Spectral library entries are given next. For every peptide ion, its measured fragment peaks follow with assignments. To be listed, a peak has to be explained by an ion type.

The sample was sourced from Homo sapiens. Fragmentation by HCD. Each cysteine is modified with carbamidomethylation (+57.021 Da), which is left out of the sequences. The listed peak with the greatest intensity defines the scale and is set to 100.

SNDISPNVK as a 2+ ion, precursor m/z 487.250
129.102 3 y1-18
147.113 6 y1
174.087 4 a2
185.056 8 b2-17
201.124 4 int(IS)
202.082 34 b2
246.181 4 y2
299.099 4 b3-18
300.081 10 b3-17
317.109 44 b3
398.202 2 int(SPNV)
402.197 7 a4
413.167 5 b4-17
430.195 6 b4
457.277 26 y4
478.742 5 precursor-17^2
500.199 2 b5-17
526.297 4 y5-18
544.309 100 y5
657.394 34 y6
772.419 58 y7
Conf.: secure, 99%

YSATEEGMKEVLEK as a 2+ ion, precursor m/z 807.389
129.102 70 y1-18
130.086 41 y1-17
136.076 83 Imm-Y
147.113 53 y1
233.092 50 b2-18
251.103 47 b2
258.144 71 y2-18
276.157 63 y2
304.130 21 b3-18
389.239 86 y3
488.310 56 y4
617.355 32 y5
682.342 21 y12^2
725.854 46 y13^2
745.452 21 y6
798.387 38 precursor-18^2
933.512 100 y8
1062.549 61 y9
1191.596 49 y10
Conf.: secure, 99%

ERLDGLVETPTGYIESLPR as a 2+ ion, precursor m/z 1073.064
102.055 5 a1
136.076 6 Imm-Y
173.056 23 int(DG)
175.119 12 y1
255.145 22 y2-17
269.125 9 b2-17
272.172 16 y2
286.153 7 b2
472.288 30 y4
496.251 4 b4-18
514.263 100 b4
667.341 5 b6-17
783.435 6 b7
912.478 20 b8
934.501 7 y8
1008.544 27 y18^2
1013.526 8 b9
1064.057 86 precursor-18^2
1132.604 19 y10
1233.650 22 y11
1362.688 12 y12
1461.762 8 y13
1631.866 46 y15
1673.838 9 b15
1873.951 6 b17
Conf.: secure, 99%

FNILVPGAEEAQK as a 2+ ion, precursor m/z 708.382
120.082 26 Imm-F
200.140 7 int(NI-28)
227.176 6 int(IL)
228.135 7 int(NI)
245.094 11 b2-17
262.120 83 b2
341.220 13 int(NIL)
346.210 6 y3
347.209 5 a3
355.163 10 int(PGAE)
375.204 44 b3
471.263 5 b4-17
475.253 6 y4
484.206 9 int(PGAEE)
488.288 8 b4
555.243 8 int(PGAEEA)
587.356 5 b5
732.356 7 y7
811.399 6 y8-18
812.390 5 y8-17
829.409 100 y8
928.476 13 y9
1041.568 9 y10
Conf.: secure, 99%